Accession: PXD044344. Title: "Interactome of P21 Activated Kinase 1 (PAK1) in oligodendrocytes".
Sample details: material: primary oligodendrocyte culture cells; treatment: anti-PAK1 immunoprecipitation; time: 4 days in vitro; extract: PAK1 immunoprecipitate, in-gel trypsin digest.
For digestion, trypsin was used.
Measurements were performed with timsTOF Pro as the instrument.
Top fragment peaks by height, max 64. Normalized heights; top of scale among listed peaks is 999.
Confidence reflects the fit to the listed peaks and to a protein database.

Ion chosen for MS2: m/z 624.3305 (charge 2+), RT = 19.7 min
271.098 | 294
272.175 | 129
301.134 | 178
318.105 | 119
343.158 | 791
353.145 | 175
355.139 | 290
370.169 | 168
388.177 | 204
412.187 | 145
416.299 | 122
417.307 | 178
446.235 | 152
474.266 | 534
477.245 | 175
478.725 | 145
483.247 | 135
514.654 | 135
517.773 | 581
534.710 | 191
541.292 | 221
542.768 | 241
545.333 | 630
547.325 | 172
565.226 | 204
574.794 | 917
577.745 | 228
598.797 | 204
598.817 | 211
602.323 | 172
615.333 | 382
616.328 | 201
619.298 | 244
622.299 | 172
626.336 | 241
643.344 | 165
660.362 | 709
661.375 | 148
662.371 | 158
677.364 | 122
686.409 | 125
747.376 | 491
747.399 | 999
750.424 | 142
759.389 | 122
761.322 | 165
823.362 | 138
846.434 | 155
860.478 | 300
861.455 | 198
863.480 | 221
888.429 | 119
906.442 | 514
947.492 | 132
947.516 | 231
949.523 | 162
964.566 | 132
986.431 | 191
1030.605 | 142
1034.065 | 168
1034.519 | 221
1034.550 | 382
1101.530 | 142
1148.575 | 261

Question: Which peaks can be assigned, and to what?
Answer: 416.30 y3 +LRK, 545.33 y4 +E, 660.36 y5 +D, 747.40 y6 +S, 860.48 y7 +L, 947.52 y8 +S, 474.27 y8^2, 1034.55 y9 +S, 517.77 y9^2, 1148.58 y10 +N, 574.79 y10^2, 388.18 b4, 1101.53 b10, 643.34 y5-NH3, 370.17 b4-H2O, 483.25 b5-H2O, 542.77 b10-NH3^2, 615.33 precursor-H2O^2

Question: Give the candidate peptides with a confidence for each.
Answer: VNSSLSDELRK 99%

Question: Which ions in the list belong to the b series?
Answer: b4 and b10.

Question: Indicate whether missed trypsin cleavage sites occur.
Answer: 1; cleavage was missed after R10.

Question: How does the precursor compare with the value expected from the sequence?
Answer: The computed m/z is 624.3331; the error is therefore -4.2 ppm.